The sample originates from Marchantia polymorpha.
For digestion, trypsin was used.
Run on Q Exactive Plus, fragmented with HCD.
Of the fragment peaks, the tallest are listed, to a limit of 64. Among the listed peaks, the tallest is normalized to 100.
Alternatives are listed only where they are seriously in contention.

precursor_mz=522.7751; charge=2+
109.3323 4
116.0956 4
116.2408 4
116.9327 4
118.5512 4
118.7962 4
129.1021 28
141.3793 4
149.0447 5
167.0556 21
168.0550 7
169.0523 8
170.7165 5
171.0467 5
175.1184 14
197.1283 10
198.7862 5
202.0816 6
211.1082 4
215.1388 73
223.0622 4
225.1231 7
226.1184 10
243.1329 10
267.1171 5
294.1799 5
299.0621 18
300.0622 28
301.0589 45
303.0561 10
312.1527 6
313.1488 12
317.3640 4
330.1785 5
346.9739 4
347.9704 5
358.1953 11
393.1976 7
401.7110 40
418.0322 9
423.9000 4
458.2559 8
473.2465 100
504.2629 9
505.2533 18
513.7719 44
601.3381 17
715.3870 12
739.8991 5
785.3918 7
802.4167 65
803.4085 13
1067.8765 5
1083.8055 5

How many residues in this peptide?
It has 9 residues.

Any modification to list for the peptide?
No, none.

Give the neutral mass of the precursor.
(m/z − 1.00728) × 2 = 1043.536 Da.

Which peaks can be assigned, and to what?
y1 = 175.1184, y4 = 473.2465, y5 = 601.3381, y6 = 715.3870, y6 2+ = 358.1953, y7 = 802.4167, y7 2+ = 401.7110, y8 2+ = 458.2559, b2 = 243.1329, y7-NH3 = 785.3918, y7-NH3 2+ = 393.1976, b2-H2O = 225.1231, b3-H2O = 312.1527, a2 = 215.1388, parent-H2O 2+ = 513.7719, internal SN = 202.0816, internal SNK = 330.1785

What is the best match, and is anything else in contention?
EISNKPNSR, 0.99

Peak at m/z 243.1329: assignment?
m/z 243.1329: b2, the first 2 residues (EI), charge 1+.

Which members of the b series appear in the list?
b2.

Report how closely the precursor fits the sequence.
By calculation the m/z is 522.7753, which means an error of -0.3 ppm.

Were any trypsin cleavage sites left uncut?
The peptide contains none.